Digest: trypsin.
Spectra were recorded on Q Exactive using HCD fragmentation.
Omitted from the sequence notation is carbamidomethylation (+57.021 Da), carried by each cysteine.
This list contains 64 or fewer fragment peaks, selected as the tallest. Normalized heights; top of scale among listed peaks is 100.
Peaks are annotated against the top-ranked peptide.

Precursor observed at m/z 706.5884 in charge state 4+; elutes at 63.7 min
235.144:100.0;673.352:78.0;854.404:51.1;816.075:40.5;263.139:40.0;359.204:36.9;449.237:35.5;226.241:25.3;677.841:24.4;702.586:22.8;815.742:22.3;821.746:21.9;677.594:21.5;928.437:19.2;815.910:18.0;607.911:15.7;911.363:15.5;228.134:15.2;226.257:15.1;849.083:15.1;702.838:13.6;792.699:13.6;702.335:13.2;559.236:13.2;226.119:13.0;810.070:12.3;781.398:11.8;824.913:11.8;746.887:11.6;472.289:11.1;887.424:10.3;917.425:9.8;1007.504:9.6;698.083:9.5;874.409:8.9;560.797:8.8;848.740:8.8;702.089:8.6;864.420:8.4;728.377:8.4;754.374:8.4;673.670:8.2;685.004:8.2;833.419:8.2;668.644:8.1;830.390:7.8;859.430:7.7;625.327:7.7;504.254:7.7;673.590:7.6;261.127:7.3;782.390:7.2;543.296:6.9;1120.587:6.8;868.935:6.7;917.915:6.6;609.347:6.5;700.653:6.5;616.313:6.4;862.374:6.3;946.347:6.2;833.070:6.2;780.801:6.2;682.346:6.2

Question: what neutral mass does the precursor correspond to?
2822.324 Da, calculated as (m/z − 1.00728) × 4.

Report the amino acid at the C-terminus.
Arginine, R.

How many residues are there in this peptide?
The peptide is 25 residues long.

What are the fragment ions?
{"235.144": "a2", "673.352": "y12++", "854.404": "y23+++", "263.139": "b2", "359.204": "y3", "449.237": "y12+++", "702.586": "precursor-NH3++++ isotope", "228.134": "y4-NH3++", "702.838": "precursor-NH3++++ 2nd isotope", "792.699": "y21+++", "702.335": "precursor-NH3++++", "226.119": "int PQ", "781.398": "y14-H3PO4++", "824.913": "y15-H3PO4++", "746.887": "y13++", "472.289": "y4", "887.424": "y24+++", "917.425": "y16++", "1007.504": "y9", "560.797": "y10++", "702.089": "precursor-H2O++++", "830.390": "y14++", "504.254": "y9++", "261.127": "int LM[Oxidation]", "1120.587": "y10", "609.347": "y5", "616.313": "y11-NH3++"}

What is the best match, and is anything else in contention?
YVGKPLM[Oxidation]ANSSS[Phospho]FPQLSSSHHIPSR - 0.95

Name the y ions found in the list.
y3, y4, y5, y9, y10, y12, y13, y14, y16, y21, y23 and y24.

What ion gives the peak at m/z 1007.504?
mz=1007.504; ion=y9; description=the last 9 residues (SSSHHIPSR), charge 1+

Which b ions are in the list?
b2.

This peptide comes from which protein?
Homeobox-leucine zipper protein MERISTEM L1 (ATML1, Q8RWU4), residues 192 to 216; it is shared, with other genes numbering 2.